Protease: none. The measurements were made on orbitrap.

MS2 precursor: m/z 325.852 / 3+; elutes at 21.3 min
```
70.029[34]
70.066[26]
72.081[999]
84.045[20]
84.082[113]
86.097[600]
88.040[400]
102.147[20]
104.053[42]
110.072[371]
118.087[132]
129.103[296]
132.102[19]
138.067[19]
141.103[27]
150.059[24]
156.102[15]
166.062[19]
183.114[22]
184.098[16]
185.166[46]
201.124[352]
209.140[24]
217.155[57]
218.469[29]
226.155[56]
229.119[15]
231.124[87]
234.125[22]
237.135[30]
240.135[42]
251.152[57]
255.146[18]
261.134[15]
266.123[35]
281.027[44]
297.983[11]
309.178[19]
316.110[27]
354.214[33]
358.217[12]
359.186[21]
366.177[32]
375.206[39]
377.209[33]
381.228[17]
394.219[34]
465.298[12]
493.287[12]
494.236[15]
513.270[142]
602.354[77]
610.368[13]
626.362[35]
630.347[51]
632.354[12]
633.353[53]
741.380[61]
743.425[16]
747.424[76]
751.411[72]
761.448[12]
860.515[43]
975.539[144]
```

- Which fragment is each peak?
  118.087 [y(1) +V], 217.155 [y(2) +V], 354.214 [y(3) +H], 610.368 [y(5) +QK], 747.424 [y(6) +H], 860.515 [y(7) +L], 229.119 [b(2) +DL], 366.177 [b(3) +H], 494.236 [b(4) +Q], 741.380 [b(6)-18], 88.040 [a(1)], 201.124 [a(2)], 975.539 [prec], 209.140 [HV-28 internal], 237.135 [HV internal], 251.152 [LH internal], 266.123 [HQ internal], 394.219 [HQK internal], 493.287 [QKHV internal], 72.081 [immonium V], 84.045 [immonium Q-17], 84.082 [immonium K-17], 86.097 [immonium L/I], 110.072 [immonium H]

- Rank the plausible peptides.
  - DLHQKHVV - almost certain, 99%

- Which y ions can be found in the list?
  y1, y2, y3, y5, y6 and y7.

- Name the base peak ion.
  m/z 72.081 is assigned as immonium V, that is, the immonium ion of valine.